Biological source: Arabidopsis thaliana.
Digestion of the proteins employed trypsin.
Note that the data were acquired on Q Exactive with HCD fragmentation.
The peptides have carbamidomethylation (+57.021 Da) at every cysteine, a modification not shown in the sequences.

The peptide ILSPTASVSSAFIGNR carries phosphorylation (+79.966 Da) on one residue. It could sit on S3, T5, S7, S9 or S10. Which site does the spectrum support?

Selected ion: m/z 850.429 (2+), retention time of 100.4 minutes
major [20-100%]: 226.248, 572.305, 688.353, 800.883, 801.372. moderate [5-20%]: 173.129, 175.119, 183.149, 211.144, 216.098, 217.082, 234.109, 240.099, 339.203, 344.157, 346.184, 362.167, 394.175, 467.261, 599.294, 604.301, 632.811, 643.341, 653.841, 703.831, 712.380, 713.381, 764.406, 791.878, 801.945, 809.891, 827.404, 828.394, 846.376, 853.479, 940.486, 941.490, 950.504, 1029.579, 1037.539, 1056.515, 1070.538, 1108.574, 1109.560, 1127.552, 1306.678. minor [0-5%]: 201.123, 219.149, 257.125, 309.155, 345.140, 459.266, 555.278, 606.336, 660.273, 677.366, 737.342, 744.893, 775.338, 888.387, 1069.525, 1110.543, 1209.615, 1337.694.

The location is S3: ILS[Phospho]PTASVSSAFIGNR. S3 fits b3 at 394.175, y13(2+) at 653.841 and y13 at 1306.678; the alternative, T5, fails to. Supporting ion data: y10 at 1037.539, y11 at 1108.574 and y13 at 1306.678. Fit: S3, not S7. Ion(s) y9 at 950.504, y10 at 1037.539 and y13 at 1306.678: match for S3, no match for S9.

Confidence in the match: confident, 99%
Fragment ions: 688.35 -> y14-H3PO4(2+), 1037.54 -> y10, 1306.68 -> y13, 950.50 -> y9, 175.12 -> y1, 346.18 -> y3, 1108.57 -> y11, 394.18 -> b3, 653.84 -> y13(2+), 764.41 -> y7, 606.34 -> y5, 459.27 -> y4, 1209.62 -> y12, 677.37 -> y6, 744.89 -> y15-H3PO4(2+), 737.34 -> y14(2+)